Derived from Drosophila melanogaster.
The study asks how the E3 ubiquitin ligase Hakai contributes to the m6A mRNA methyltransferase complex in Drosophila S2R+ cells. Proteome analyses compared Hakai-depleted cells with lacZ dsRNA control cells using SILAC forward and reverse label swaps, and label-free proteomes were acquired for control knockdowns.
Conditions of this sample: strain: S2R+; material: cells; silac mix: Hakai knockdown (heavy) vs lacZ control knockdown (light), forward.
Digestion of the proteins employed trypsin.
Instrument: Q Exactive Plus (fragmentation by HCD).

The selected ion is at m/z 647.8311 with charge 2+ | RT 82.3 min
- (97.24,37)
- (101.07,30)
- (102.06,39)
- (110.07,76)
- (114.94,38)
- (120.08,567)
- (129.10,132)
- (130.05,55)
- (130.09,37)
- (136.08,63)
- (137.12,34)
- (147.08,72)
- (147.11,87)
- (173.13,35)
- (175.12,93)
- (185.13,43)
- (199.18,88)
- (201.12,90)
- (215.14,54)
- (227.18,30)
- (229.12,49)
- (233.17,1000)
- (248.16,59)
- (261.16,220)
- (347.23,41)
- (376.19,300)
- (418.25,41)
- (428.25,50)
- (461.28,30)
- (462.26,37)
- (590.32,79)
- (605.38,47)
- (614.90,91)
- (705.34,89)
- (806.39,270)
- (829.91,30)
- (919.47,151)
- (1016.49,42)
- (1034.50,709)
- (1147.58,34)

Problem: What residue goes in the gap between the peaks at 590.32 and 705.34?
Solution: The gap equals 115.02 and corresponds to aspartate (D), which has a residue mass of 115.03.

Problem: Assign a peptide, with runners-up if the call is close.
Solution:
* FIDLTDQDVTK: confident

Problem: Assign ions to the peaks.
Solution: 101.07 imm. Q; 120.08 imm. F; 129.10 y1-H2O; 130.09 y1-NH3; 147.11 y1; 173.13 VT-CO internal; 201.12 VT internal; 215.14 LT internal; 229.12 ID internal; 233.17 a2; 248.16 y2; 261.16 b2; 347.23 y3; 376.19 b3; 462.26 y4; 590.32 b5; 705.34 b6; 806.39 y7; 919.47 y8; 1016.49 y9-H2O; 1034.50 y9; 1147.58 y10

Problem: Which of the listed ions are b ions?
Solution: b2, b3, b5 and b6.

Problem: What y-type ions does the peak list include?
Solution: y1, y2, y3, y4, y7, y8, y9 and y10.

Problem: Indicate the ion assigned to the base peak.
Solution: m/z 233.17: a2, the first 2 residues (FI), charge 1+, minus CO.